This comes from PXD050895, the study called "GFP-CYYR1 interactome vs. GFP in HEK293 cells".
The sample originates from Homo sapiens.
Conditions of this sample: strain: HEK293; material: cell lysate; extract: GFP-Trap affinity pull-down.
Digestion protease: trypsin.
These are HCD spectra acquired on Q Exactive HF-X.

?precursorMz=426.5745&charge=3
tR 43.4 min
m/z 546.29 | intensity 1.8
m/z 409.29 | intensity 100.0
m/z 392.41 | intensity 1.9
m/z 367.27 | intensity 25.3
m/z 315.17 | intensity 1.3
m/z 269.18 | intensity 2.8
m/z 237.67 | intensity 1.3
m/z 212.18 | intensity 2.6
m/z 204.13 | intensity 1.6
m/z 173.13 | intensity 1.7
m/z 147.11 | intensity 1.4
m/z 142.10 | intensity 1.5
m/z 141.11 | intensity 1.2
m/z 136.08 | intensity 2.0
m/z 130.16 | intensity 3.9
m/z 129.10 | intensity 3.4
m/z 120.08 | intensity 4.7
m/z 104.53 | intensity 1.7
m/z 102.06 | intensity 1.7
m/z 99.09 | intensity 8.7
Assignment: FKLITEDVQGK (fairly high, 90%)
Formula: C58H96N14O18; Theoretical neutral mass: 1276.7027 Da; Precursor mass error: -0.8 ppm; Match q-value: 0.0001; Protein match: Small ribosomal subunit protein eS1 (RPS3A, P61247); Position in protein: 84-94; Species: Homo sapiens
Labelled peaks: 147.11 -> y1, 204.13 -> y2, 546.29 -> y5, 129.10 -> y1-H2O, 315.17 -> y3-NH3, 102.06 -> E immonium, 120.08 -> F immonium